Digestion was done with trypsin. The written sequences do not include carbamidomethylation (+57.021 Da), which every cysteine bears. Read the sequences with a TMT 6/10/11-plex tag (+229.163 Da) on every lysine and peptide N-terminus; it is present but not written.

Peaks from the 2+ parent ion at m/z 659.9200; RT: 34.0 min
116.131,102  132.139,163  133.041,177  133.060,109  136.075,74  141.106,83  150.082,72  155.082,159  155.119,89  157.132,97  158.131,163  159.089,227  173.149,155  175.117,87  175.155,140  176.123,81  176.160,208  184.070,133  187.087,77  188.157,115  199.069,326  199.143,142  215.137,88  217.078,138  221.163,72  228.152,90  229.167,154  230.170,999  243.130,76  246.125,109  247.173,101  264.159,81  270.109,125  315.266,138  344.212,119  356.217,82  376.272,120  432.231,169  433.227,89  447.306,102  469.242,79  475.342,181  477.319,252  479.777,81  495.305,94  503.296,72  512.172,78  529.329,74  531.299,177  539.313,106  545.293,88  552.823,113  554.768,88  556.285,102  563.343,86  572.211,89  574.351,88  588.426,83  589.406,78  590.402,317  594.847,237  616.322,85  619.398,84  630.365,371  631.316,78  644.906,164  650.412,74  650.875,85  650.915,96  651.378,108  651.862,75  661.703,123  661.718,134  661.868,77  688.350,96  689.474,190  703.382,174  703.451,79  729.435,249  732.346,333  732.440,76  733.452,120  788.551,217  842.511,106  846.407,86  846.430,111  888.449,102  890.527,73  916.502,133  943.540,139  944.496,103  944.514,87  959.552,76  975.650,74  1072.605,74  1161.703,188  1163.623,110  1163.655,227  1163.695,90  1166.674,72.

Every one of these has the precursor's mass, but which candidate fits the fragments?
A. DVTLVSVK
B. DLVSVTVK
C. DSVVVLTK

DSVVVLTK, choice C. Matched b and y ions by option: 2 for A, 2 for B and 10 for C.

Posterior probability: 0.95
Annotated peaks:
y1: 376.27
y2: 477.32
y3: 590.40
y4: 689.47
y5: 788.55
b2: 432.23
b3: 531.30
b4: 630.37
b5: 729.44
b6: 842.51
a3: 503.30
parent-H2O 2+: 650.92
tag ion: 230.17